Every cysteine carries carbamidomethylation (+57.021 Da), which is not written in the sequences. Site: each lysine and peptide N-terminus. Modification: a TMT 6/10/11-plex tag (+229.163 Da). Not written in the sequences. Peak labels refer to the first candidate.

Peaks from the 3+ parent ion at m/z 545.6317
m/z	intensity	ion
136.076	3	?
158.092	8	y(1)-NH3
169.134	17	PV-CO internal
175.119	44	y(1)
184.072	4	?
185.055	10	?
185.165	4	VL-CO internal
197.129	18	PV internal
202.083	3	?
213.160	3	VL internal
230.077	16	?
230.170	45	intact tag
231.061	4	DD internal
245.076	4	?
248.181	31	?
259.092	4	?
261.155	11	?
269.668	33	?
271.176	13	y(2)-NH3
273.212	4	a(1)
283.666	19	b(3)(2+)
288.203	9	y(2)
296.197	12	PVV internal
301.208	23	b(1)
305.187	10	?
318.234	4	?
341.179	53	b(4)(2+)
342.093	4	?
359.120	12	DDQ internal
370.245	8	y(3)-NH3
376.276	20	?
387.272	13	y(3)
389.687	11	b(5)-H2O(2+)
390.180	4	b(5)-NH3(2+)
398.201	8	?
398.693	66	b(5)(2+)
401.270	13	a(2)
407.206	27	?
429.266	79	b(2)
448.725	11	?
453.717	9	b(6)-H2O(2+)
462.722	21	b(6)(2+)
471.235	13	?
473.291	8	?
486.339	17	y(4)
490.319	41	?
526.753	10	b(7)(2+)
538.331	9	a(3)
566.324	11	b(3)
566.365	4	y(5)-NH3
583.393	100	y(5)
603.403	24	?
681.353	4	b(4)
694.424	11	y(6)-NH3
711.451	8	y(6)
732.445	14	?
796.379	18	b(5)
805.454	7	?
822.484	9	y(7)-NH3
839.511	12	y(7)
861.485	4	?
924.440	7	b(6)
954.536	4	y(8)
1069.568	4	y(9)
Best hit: AQHDDQQPVVLR
Estimated probability: 99%
Monoisotopic mass: 1633.8739 Da | Taxon: Homo sapiens | Neutral mass: 1633.873 Da | Stretches of unproven order: none

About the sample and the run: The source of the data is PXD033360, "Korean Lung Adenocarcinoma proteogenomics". The sample was taken from Homo sapiens. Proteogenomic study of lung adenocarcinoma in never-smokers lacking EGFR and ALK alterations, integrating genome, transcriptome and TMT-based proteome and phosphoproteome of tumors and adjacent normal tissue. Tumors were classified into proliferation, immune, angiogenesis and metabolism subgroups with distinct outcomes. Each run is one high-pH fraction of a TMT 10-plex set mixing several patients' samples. The sample: material: lung tissue; clinical group: never-smoker lung adenocarcinoma without EGFR or ALK alteration; extract: tryptic peptides, high-pH reversed-phase fraction, global proteome; fraction: 17. Protease: trypsin. Spectra were recorded on Q Exactive using HCD fragmentation.